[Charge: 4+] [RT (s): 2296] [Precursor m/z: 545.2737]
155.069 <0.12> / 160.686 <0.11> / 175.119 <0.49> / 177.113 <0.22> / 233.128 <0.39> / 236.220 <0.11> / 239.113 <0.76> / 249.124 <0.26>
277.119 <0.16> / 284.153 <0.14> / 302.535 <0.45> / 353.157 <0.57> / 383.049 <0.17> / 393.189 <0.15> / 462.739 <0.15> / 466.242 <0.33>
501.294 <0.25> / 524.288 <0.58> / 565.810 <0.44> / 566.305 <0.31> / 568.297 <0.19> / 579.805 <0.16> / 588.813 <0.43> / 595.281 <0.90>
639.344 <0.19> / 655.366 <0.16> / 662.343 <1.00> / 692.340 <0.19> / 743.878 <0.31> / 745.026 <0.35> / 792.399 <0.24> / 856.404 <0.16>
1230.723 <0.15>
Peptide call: THNLEPYFES(fo)FINNLRR, 0.85; none of these, 0.15
Mods: formylation on S10
Chemical formula: C98H144N28O29
Monoisotopic mass: 2177.0654 Da
Precursor error: +0.1 ppm
Intensity explained: 62%
Bonds covered: 9 of 16
Source protein: Keratin, type II cytoskeletal 1 (KRT1, P04264)
Location: 224-240
Organism: Homo sapiens
Measured neutral mass: 2177.066 Da
Assignments: y10^2+ = 662.343 | b5 = 595.281 | b2 = 239.113 | y8^2+ = 524.288 | b3 = 353.157 | y1 = 175.119 | y9^2+ = 588.813 | b4 = 466.242 | y11^2+ = 743.878 | internal-FE-CO = 249.124 | y12^2+ = 792.399 | b6 = 692.340 | y5-NH3 = 655.366 | y9-H2O^2+ = 579.805 | internal-FE = 277.119

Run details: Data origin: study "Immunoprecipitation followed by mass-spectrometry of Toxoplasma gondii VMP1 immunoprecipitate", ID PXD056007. Organism of origin: Toxoplasma gondii RH. Experimental condition: strain: RH TIR1; material: tachyzoites grown in human foreskin fibroblasts; genotype: VMP1 auxin-inducible degron, HA-tagged; treatment: no auxin (IAA); time: 48 h post-infection; extract: anti-HA immunoprecipitate. Digestion: trypsin. The spectra come from Q Exactive HF, and fragmentation was by HCD.